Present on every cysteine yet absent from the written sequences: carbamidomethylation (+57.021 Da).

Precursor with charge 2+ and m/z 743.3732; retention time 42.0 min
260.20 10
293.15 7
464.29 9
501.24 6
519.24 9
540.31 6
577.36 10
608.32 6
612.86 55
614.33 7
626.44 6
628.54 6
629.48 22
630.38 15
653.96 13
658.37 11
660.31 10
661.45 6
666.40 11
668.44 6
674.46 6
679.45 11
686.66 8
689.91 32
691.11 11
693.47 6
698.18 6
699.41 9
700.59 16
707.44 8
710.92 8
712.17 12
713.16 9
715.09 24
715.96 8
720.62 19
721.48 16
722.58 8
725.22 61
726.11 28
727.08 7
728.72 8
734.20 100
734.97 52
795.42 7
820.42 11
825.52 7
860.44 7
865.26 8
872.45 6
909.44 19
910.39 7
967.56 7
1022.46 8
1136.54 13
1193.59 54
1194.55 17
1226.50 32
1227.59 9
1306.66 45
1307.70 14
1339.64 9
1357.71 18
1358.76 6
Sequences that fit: {"[Acetyl]-HIGNLNEFSGDLK": "85%"}
PTMs: acetylation on the N-terminus; Calculated monoisotopic mass: 1484.7260 Da; Precursor error: +4.0 ppm; Bond coverage: 10 of 12; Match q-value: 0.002; Measured neutral mass: 1484.732 Da
Interpreted peaks:
260.20,y2
293.15,b2
464.29,b4
501.24,y5-H2O
519.24,y5
577.36,b5
653.96,y12^2
666.40,y6
674.46,b6-NH3
734.20,p-H2O^2
795.42,y7
820.42,b7
909.44,y8
910.39,y8+i
967.56,b8
1022.46,y9
1136.54,y10
1193.59,y11
1194.55,y11+i
1226.50,b11
1227.59,b11+i
1306.66,y12
1307.70,y12+i
1339.64,b12

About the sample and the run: The instrument was Orbitrap Fusion ETD, and the fragmentation method was CID. The fragment scans are low resolution (about ±0.5 m/z). The peptides are synthetic standards.